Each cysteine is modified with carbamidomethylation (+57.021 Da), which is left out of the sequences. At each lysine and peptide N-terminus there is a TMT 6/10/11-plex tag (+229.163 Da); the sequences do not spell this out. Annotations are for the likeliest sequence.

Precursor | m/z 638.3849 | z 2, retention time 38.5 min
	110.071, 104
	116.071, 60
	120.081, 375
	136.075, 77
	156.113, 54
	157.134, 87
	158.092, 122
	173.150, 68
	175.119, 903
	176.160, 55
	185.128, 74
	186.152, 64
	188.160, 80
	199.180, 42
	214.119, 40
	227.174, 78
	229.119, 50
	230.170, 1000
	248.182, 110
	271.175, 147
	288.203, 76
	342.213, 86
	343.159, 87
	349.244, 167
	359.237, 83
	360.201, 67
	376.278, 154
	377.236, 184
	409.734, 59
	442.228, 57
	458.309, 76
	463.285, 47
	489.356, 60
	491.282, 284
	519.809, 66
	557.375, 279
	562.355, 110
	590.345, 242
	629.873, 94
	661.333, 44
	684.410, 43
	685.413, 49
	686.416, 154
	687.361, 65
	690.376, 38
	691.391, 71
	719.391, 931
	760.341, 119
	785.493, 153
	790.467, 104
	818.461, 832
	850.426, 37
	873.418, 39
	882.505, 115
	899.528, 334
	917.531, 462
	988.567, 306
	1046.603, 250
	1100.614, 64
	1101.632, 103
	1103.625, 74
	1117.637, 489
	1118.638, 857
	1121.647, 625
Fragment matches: 175.119 y1, 359.237 y3, 458.309 y4, 557.375 y5, 899.528 y8, 377.236 b1, 719.391 b4, 818.461 b5, 917.531 b6, 1101.632 b8, 158.092 y1-NH3, 342.213 y3-NH3, 882.505 y8-NH3, 349.244 a1, 691.391 a4, 790.467 a5, 629.873 precursor-NH3++, 157.134 int LA-CO, 185.128 int LA, 214.119 int NV, 229.119 int ID, 343.159 int IDN, 442.228 int IDNV, 120.081 immonium F, 230.170 cleaved tag
Assignment: FIDNVVLAR, probability 65% / FIDNVVALR, probability 30%
The peaks leave doubt about the order of one residue pair.
Measured neutral mass: 1274.755 Da

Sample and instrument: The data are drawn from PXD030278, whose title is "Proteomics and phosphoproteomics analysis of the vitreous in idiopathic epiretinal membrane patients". organism=Homo sapiens. Sample conditions: material: vitreous humor. Proteolysis: trypsin. Spectra were acquired by HCD fragmentation; the instrument was Orbitrap Exploris 480.